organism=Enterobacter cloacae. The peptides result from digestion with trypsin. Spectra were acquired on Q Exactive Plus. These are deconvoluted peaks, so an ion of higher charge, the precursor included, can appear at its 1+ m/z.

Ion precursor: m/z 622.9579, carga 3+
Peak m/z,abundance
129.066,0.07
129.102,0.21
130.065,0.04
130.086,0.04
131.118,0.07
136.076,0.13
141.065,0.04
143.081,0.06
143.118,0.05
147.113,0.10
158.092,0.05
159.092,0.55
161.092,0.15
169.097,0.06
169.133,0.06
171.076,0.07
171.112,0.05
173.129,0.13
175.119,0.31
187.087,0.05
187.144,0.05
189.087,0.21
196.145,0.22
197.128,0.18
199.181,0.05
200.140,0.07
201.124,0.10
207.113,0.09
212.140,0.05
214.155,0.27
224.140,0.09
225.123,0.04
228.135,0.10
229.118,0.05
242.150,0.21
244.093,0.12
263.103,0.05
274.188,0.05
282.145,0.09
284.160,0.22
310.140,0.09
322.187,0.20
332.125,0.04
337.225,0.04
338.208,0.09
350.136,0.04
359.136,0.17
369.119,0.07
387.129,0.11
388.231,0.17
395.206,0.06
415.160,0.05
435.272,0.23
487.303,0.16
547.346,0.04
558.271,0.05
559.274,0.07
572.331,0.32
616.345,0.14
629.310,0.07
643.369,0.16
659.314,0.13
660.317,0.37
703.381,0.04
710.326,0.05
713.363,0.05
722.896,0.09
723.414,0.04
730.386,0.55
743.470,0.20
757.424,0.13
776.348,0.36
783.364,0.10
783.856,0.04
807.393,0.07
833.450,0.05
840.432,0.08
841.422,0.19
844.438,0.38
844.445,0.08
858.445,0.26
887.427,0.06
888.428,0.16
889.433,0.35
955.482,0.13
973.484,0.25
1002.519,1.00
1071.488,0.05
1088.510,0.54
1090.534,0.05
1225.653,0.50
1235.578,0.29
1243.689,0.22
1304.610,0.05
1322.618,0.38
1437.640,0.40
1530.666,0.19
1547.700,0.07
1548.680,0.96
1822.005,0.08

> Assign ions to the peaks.
- y1+ +R, 175.119
- y2+ +F, 322.187
- y3+ +L, 435.272
- y4+ +H, 572.331
- y5+ +A, 643.369
- y7+ +SN, 844.445
- y8+ +E, 973.484
- y9+ +D, 1088.510
- y10+ +F, 1235.578
- y11+ +S, 1322.618
- y12+ +D, 1437.640
- y13++ +Q, 783.364
- b2+ +TS, 189.087
- y1-NH3+, 158.092
- y8-H2O+, 955.482
- y9-NH3+, 1071.488
- y11-H2O+, 1304.610
- y12-H2O++, 710.326
- y13-H2O+, 1547.700
- y13-NH3+, 1548.680
- b2-H2O+, 171.076
- b3-H2O+, 284.160
- a2+, 161.092
- int. DSF-H2O, 332.125
- int. DSF, 350.136
- y13++ M+1, 783.856

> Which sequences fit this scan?
TSLQDSFDESNAHLFR [high]